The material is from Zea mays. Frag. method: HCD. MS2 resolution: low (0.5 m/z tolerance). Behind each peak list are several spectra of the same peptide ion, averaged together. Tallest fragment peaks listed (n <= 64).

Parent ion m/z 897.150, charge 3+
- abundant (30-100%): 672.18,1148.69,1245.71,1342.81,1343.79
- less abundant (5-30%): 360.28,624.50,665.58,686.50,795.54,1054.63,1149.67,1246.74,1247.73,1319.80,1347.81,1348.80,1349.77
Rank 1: FPEKPPVPPLSSAPPPTTYVQVQGR, probability 0.90
Modified residues: none | Elemental formula: C125H193N31O35 | Calculated mass: 2688.4275 Da | Matched intensity: 92% | Order not shown by the fragments: F1-V7, P8-A13, P16-Y19, V20-V22, Q23-R25
Assigned peaks: y3 +QGR = 360.28 | y6 +VQV = 686.50 | y10 = 1148.69 | y11 +P = 1245.71 | y12 +P = 1342.81 | y12^2+ = 672.18 | b7 = 795.54 | b13 = 1347.81 | b13-H2O^2+ = 665.58 | a13 = 1319.80 | y10 M+1 = 1149.67 | y11 M+1 = 1246.74 | y12 M+1 = 1343.79 | b13 M+1 = 1348.80